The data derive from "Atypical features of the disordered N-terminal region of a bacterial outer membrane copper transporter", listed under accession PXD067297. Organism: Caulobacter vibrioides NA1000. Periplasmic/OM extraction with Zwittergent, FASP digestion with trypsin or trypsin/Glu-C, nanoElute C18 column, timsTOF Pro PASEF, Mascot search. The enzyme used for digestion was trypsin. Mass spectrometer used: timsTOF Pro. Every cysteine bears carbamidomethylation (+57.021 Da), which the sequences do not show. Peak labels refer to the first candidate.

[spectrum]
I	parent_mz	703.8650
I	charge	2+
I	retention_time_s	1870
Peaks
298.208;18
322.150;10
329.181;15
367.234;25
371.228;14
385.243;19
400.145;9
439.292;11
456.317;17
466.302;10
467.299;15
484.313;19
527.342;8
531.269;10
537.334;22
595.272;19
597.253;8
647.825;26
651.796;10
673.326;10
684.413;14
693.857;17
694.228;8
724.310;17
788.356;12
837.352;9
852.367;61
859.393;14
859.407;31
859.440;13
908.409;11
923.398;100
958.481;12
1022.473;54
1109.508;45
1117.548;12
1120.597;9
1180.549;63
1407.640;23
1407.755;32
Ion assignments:
* 298.208 = b3
* 322.150 = y2
* 329.181 = internal ASVA
* 367.234 = b4-H2O
* 371.228 = internal LASV
* 385.243 = b4
* 456.317 = a5
* 466.302 = b5-H2O
* 484.313 = b5
* 531.269 = y4-CH4SO
* 537.334 = b6-H2O
* 595.272 = y4
* 724.310 = y5
* 852.367 = y6
* 859.407 = y7-CH4SO
* 923.398 = y7
* 958.481 = y8-CH4SO
* 1022.473 = y8
* 1109.508 = y9
* 1180.549 = y10
Likeliest peptide: LLASVAQECLM[Oxidation]R
Confidence: 90%
Competing matches: -
Modified residues: oxidation on M11
Formula: C58H103N17O19S2
Calculated mass: 1405.7058 Da
Share of listed intensity explained: 68%
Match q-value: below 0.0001
Source protein: Acyl-CoA thioesterase 2 (CCNA_03764, A0A0H3CDZ4)
Neutral mass: 1405.715 Da